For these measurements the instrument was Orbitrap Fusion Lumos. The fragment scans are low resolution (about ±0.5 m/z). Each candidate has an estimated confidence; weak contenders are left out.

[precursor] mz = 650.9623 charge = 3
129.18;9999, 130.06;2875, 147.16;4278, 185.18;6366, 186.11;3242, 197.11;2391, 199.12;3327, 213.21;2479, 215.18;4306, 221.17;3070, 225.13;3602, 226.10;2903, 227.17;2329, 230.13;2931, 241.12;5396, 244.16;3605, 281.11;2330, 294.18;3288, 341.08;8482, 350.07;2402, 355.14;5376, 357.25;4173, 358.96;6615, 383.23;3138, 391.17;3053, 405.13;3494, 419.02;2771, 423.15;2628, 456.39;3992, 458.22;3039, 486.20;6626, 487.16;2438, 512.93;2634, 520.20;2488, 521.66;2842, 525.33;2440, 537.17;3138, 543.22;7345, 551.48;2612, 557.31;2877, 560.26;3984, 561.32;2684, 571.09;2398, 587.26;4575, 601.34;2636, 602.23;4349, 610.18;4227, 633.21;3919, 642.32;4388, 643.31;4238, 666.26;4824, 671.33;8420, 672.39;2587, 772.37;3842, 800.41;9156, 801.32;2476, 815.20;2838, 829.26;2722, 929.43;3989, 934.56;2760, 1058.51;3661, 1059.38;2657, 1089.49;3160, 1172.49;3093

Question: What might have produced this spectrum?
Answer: RLSEGQEEENLENEM[Oxidation]K
Match probability: 0.98

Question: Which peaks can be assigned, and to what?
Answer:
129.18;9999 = a1 or y1-H2O, 130.06;2875 = n/a, 147.16;4278 = y1, 185.18;6366 = n/a, 186.11;3242 = n/a, 197.11;2391 = n/a, 199.12;3327 = n/a, 213.21;2479 = n/a, 215.18;4306 = n/a, 221.17;3070 = n/a, 225.13;3602 = n/a, 226.10;2903 = n/a, 227.17;2329 = n/a, 230.13;2931 = n/a, 241.12;5396 = n/a, 244.16;3605 = n/a, 281.11;2330 = n/a, 294.18;3288 = y2, 341.08;8482 = n/a, 350.07;2402 = n/a, 355.14;5376 = n/a, 357.25;4173 = b3, 358.96;6615 = n/a, 383.23;3138 = n/a, 391.17;3053 = n/a, 405.13;3494 = n/a, 419.02;2771 = n/a, 423.15;2628 = y3, 456.39;3992 = n/a, 458.22;3039 = n/a, 486.20;6626 = b4, 487.16;2438 = b4 M+1, 512.93;2634 = n/a, 520.20;2488 = y4-NH3, 521.66;2842 = n/a, 525.33;2440 = b5-H2O, 537.17;3138 = y4, 543.22;7345 = b5, 551.48;2612 = n/a, 557.31;2877 = n/a, 560.26;3984 = n/a, 561.32;2684 = n/a, 571.09;2398 = n/a, 587.26;4575 = n/a, 601.34;2636 = n/a, 602.23;4349 = n/a, 610.18;4227 = n/a, 633.21;3919 = n/a, 642.32;4388 = n/a, 643.31;4238 = n/a, 666.26;4824 = y5, 671.33;8420 = b6, 672.39;2587 = b6 M+1, 772.37;3842 = n/a, 800.41;9156 = b7, 801.32;2476 = b7 M+1, 815.20;2838 = n/a, 829.26;2722 = b14²⁺, 929.43;3989 = b8, 934.56;2760 = n/a, 1058.51;3661 = b9, 1059.38;2657 = b9 M+1, 1089.49;3160 = n/a, 1172.49;3093 = b10